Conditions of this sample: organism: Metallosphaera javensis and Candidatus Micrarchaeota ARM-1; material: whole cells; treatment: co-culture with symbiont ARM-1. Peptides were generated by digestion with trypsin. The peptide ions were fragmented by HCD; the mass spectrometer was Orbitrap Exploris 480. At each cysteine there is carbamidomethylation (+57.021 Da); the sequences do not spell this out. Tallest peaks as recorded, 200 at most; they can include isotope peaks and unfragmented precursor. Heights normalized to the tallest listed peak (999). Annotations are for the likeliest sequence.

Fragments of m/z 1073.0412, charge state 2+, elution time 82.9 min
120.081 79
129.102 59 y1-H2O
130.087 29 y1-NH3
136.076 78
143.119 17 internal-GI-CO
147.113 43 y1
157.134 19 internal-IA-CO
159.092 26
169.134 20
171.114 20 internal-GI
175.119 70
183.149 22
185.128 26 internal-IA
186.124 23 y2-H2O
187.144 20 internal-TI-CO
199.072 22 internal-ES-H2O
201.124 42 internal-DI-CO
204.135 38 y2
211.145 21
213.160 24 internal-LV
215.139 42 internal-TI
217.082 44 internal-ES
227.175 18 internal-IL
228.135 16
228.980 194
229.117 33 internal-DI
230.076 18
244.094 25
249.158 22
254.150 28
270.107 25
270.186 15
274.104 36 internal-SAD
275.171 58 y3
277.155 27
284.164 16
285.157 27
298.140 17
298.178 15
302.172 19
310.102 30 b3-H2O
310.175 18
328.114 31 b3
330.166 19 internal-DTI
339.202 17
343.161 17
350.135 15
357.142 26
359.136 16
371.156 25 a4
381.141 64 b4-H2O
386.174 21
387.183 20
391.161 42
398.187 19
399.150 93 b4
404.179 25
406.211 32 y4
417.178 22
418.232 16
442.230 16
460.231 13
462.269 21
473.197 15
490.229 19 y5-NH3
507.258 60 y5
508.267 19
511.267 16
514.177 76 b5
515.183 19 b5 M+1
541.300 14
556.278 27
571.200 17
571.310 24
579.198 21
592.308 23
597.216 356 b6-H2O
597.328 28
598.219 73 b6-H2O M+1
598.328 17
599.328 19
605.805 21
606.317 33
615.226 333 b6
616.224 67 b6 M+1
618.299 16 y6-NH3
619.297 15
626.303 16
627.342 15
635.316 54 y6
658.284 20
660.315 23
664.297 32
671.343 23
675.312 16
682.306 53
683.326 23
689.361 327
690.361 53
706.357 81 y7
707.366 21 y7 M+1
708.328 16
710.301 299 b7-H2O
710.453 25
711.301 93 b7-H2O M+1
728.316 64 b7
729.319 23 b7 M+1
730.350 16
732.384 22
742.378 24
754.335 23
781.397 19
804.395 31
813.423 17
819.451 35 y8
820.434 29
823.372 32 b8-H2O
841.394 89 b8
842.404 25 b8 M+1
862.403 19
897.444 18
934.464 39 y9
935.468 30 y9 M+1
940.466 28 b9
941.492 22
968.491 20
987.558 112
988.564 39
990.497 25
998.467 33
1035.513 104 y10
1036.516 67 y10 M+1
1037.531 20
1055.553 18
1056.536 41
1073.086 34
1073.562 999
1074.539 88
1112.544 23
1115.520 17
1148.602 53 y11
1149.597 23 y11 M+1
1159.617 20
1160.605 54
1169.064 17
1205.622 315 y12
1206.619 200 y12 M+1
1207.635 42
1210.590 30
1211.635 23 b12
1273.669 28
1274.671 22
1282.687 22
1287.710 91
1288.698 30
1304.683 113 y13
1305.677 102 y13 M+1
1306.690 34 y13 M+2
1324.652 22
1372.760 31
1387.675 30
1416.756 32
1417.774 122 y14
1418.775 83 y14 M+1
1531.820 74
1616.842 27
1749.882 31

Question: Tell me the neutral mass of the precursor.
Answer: 2144.068 Da, obtained as 2 × (m/z − 1.00728).

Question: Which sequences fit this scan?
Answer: (pyro)-QESADTILVGITDIAQTMAGK
Posterior probability: 0.99

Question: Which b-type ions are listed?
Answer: b3, b4, b5, b6, b7, b8, b9 and b12.